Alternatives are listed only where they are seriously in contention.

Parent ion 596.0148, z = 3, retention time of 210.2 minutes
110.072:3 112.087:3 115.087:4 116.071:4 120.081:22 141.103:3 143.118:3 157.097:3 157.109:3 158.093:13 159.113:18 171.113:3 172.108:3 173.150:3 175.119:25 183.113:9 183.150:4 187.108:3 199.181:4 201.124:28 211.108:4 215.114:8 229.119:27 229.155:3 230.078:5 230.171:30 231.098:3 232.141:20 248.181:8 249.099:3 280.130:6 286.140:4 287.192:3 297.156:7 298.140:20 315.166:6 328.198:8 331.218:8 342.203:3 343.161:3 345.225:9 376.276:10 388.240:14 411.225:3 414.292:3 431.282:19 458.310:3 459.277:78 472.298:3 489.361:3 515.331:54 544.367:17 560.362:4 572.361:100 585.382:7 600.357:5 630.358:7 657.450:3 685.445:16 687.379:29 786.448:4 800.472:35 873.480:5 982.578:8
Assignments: 175.119 -> y(1), 232.141 -> y(2), 345.225 -> y(3), 458.310 -> y(4), 515.331 -> y(5), 630.358 -> y(6), 687.379 -> y(7), 786.448 -> y(8), 873.480 -> y(9), 331.218 -> b(1), 388.240 -> b(2), 459.277 -> b(3), 572.361 -> b(4), 685.445 -> b(5), 800.472 -> b(6), 157.109 -> y(1)-H2O, 158.093 -> y(1)-NH3, 215.114 -> y(2)-NH3, 328.198 -> y(3)-NH3, 982.578 -> b(8)-H2O, 431.282 -> a(3), 544.367 -> a(4), 657.450 -> a(5), 143.118 -> internal-GL-CO, 157.097 -> internal-VG, 159.113 -> internal-SV-CO, 171.113 -> internal-GL, 183.113 -> internal-LS-H2O, 187.108 -> internal-SV, 201.124 -> internal-LS, 229.119 -> internal-ID, 230.078 -> internal-GDG, 286.140 -> internal-DGL, 342.203 -> internal-IID, 343.161 -> internal-GDGL, 112.087 -> immonium R-NH3, 230.171 -> whole tag
Peptide call: [TMT6plex]-TGAIIDLSVGDGLLGR
Confidence: 99%
PTMs: a TMT 6/10/11-plex tag on the N-terminus
Molecular formula: C75[13C]4H137N20[15N]O25
Calculated mass: 1785.0199 Da
Precursor error: +1.5 ppm
Bonds covered: 15 of 15
Residues whose order the peaks leave open: none

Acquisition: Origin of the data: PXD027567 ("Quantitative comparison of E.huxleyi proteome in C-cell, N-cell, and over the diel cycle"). Material from Emiliania huxleyi was analysed. Proteolysis: trypsin. Precursors were fragmented using HCD; instrument: Q Exactive HF.